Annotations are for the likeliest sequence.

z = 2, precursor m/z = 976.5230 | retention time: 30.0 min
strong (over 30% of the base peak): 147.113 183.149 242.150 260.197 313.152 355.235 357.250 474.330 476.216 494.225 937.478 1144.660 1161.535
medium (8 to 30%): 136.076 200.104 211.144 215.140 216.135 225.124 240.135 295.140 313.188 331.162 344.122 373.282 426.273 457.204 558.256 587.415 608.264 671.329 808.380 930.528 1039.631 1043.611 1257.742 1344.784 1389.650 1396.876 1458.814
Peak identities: 147.113 (y1) | 260.197 (y2) | 373.282 (y3) | 474.330 (y4) | 587.415 (y5) | 930.528 (y8) | 1043.611 (y9) | 1144.660 (y10) | 1257.742 (y11) | 1344.784 (y12) | 1458.814 (y13) | 331.162 (b3) | 494.225 (b4) | 608.264 (b5) | 808.380 (b7) | 313.152 (b3-H2O) | 476.216 (b4-H2O) | 215.140 (int(LT)) | 216.135 (int(SK)) | 344.122 (int(NND)) | 457.204 (int(INND)) | 136.076 (imm(Y))
Sequences that fit:
1. N[Deamidated]SKYNSLTINNDITLLK - 98%
Mods: deamidation on N1
Elemental formula: C85H142N22O30
Monoisotopic mass: 1951.0262 Da
Precursor error: +2.7 ppm
Intensity explained: 52%
From protein: Chymotrypsinogen A (P00766)
Precursor neutral mass: 1951.031 Da
Order not shown by the fragments: N1-K3, N10-D12

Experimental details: Sample source (organism): Nitrospira moscoviensis. Sample details: strain: M-1; genome: NZ_CP011801.1; material: cells; medium: NOB mineral salts medium with nitrite; setting: membrane bioreactor, steady state; extract: membrane protein fraction (DDM solubilised). Digestion of the proteins employed trypsin. MS instrument: Q Exactive.